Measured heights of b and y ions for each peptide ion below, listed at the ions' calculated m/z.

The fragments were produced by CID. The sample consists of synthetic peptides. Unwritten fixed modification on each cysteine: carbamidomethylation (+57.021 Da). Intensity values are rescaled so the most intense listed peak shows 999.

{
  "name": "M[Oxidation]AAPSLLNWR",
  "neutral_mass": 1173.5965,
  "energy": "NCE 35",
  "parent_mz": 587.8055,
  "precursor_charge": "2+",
  "mz_array": [219.080, 290.117, 361.198, 443.251, 474.202, 475.241, 478.769, 700.370, 701.409, 788.441, 814.413, 885.494, 956.531],
  "intensity_array": [190, 200, 20, 40, 10, 60, 80, 30, 30, 20, 10, 999, 90],
  "annotation": ["b2+", "b3+", "y2+", "y7++", "b5+", "y3+", "y8++", "b7+", "y5+", "y6+", "b8+", "y7+", "y8+"]
}

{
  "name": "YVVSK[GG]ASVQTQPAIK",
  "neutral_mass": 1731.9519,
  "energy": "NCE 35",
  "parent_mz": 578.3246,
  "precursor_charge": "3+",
  "mz_array": [263.139, 329.200, 362.207, 393.229, 425.227, 428.287, 442.764, 449.239, 474.761, 486.280, 521.798, 538.790, 556.345, 589.314, 642.867, 653.344, 657.393, 686.383, 691.377, 735.917, 762.414, 785.452, 793.930, 849.446, 884.520, 948.515, 971.552],
  "intensity_array": [240, 30, 70, 40, 20, 90, 20, 20, 40, 40, 110, 90, 80, 20, 80, 40, 120, 320, 50, 999, 30, 160, 160, 30, 10, 20, 20],
  "annotation": ["b2+", "y6++", "b3+", "y7++", "b7++", "y4+", "y8++", "b4+", "b8++", "y9++", "y10++", "b9++", "y5+", "b10++", "y11++", "b11++", "y6+", "y12++", "b5+", "y13++", "b6+", "y7+", "b14++", "b7+", "y8+", "b8+", "y9+"]
}

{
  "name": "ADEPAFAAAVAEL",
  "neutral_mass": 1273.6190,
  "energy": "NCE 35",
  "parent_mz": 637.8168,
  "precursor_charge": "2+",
  "mz_array": [187.071, 261.145, 316.114, 332.182, 413.167, 431.250, 484.204, 502.287, 573.324, 631.272, 644.361, 702.309, 773.346, 791.430, 844.384, 943.452, 959.520, 1014.489, 1088.562, 1143.532],
  "intensity_array": [21, 106, 21, 213, 149, 361, 319, 999, 999, 468, 128, 574, 829, 213, 638, 680, 170, 213, 64, 340],
  "annotation": ["b2+", "y2+", "b3+", "y3+", "b4+", "y4+", "b5+", "y5+", "y6+", "b6+", "y7+", "b7+", "b8+", "y8+", "b9+", "b10+", "y10+", "b11+", "y11+", "b12+"]
}

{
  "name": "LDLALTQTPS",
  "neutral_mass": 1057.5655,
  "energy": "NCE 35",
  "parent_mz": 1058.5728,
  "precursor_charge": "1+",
  "mz_array": [413.239, 526.324, 533.257, 627.371, 646.341, 755.430, 830.462, 856.477, 953.530],
  "intensity_array": [20, 40, 30, 80, 30, 180, 10, 999, 100],
  "annotation": ["b4+", "b5+", "y5+", "b6+", "y6+", "b7+", "y8+", "b8+", "b9+"]
}

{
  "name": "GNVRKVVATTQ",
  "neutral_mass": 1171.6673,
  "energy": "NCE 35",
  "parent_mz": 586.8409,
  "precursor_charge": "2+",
  "mz_array": [248.124, 271.140, 349.172, 412.759, 420.209, 427.241, 451.775, 463.283, 501.309, 513.806, 519.277, 555.336, 558.330, 654.405, 746.441, 753.473, 824.510, 902.542, 925.558, 1026.605],
  "intensity_array": [392, 36, 71, 71, 161, 161, 54, 107, 178, 696, 125, 606, 89, 285, 89, 999, 589, 18, 339, 178],
  "annotation": ["y2+", "b3+", "y3+", "b8++", "y4+", "b4+", "y8++", "b9++", "y9++", "b10++", "y5+", "b5+", "y10++", "b6+", "y7+", "b7+", "b8+", "y8+", "b9+", "b10+"]
}

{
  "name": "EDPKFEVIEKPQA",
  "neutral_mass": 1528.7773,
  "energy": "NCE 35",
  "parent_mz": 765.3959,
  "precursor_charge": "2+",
  "mz_array": [245.077, 315.166, 342.130, 343.198, 373.671, 443.261, 457.253, 470.225, 530.787, 544.269, 572.304, 594.835, 608.316, 617.293, 643.361, 656.843, 685.388, 700.875, 720.872, 746.336, 784.456, 845.404, 913.499, 958.488, 1060.567, 1087.531, 1215.626, 1312.678],
  "intensity_array": [30, 619, 30, 10, 629, 320, 20, 30, 20, 20, 310, 40, 20, 90, 20, 80, 849, 60, 539, 330, 340, 659, 140, 440, 50, 450, 999, 30],
  "annotation": ["b2+", "y3+", "b3+", "y6++", "b6++", "y4+", "y8++", "b4+", "y9++", "b9++", "y5+", "y10++", "b10++", "b5+", "y11++", "b11++", "y6+", "y12++", "b12++", "b6+", "y7+", "b7+", "y8+", "b8+", "y9+", "b9+", "b10+", "b11+"]
}

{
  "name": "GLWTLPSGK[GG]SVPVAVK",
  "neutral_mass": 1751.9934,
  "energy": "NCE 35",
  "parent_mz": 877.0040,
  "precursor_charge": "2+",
  "mz_array": [317.218, 357.192, 458.240, 513.340, 543.319, 571.324, 591.846, 612.408, 648.388, 699.440, 754.417, 755.409, 791.951, 803.951, 812.430, 848.493, 941.578, 998.599, 1054.568, 1085.631, 1141.600, 1182.684, 1240.668, 1295.768, 1396.816, 1436.790, 1507.827, 1606.895],
  "intensity_array": [20, 20, 50, 140, 40, 70, 150, 20, 60, 90, 10, 10, 110, 10, 30, 40, 20, 40, 30, 30, 10, 999, 100, 50, 30, 30, 10, 20],
  "annotation": ["y3+", "b3+", "b4+", "y5+", "y10++", "b5+", "y11++", "y6+", "y12++", "y7+", "b14++", "b7+", "y14++", "b15++", "b8+", "y15++", "y8+", "y9+", "b9+", "y10+", "b10+", "y11+", "b11+", "y12+", "y13+", "b13+", "b14+", "b15+"]
}

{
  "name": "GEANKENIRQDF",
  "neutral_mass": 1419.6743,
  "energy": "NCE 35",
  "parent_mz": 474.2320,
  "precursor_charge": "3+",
  "mz_array": [166.086, 187.071, 258.108, 281.113, 372.151, 396.704, 409.172, 428.712, 506.762, 525.272, 565.273, 570.791, 582.294, 617.812, 628.305, 629.289, 678.357, 682.334, 743.332],
  "intensity_array": [20, 80, 10, 10, 10, 20, 20, 60, 10, 10, 80, 50, 110, 999, 140, 130, 20, 10, 10],
  "annotation": ["y1+", "b2+", "b3+", "y2+", "b4+", "y6++", "y3+", "b8++", "b9++", "y8++", "y4+", "b10++", "y9++", "y10++", "b11++", "b6+", "y5+", "y11++", "b7+"]
}